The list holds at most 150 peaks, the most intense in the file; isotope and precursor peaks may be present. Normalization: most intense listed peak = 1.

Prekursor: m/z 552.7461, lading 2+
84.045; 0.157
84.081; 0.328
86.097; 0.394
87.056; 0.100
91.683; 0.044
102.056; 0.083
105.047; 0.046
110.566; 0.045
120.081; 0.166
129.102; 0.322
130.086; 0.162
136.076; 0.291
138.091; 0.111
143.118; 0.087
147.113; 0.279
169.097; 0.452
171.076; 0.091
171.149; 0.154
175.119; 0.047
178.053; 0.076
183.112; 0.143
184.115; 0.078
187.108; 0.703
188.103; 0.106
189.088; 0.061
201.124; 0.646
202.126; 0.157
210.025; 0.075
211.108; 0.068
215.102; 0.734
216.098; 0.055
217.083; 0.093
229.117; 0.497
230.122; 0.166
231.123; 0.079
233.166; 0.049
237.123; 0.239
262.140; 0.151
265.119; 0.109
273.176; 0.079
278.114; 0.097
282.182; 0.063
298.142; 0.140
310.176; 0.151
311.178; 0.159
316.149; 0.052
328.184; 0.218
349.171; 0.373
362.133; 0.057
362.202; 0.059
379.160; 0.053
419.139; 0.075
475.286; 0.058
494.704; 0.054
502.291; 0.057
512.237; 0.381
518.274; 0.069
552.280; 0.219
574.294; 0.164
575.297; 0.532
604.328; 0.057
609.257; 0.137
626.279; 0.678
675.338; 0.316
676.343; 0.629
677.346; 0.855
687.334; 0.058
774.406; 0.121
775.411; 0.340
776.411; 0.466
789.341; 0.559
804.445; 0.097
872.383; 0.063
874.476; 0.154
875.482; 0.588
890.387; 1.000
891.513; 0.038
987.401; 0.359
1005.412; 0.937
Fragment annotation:
mz,ion
890.387,y7
1005.412,y8
215.102,b2
187.108,a2
626.279,y5
789.341,y6
512.237,y4
349.171,y3
987.401,y8-H2O
84.081,immonium K-NH3
129.102,y1-H2O
136.076,immonium Y
147.113,y1
237.123,internal TY-CO
130.086,y1-NH3
262.140,y2
298.142,b3-H2O
609.257,y5-NH3
265.119,internal TY
87.056,immonium N
278.114,internal YN
217.083,internal DT
872.383,y7-H2O
189.088,internal DT-CO
494.704,y8-NH3(2+)
379.160,internal TYN
316.149,b3
ID: VDTYNYSDK, firm
PTMs: none; Intensity explained: 46%; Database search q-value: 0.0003; Organism: Flavobacterium johnsoniae; Stretches of unproven order: none

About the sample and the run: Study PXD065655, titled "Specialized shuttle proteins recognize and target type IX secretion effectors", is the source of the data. organism=Flavobacterium johnsoniae. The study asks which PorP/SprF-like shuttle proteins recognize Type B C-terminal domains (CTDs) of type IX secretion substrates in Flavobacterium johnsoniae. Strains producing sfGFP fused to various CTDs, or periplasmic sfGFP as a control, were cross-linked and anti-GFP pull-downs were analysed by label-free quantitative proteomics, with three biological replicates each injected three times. Digestion protease: trypsin. Instrument of acquisition: Q Exactive Plus. Fragment m/z values are singly charged equivalents where a charge could be assigned, and as recorded otherwise.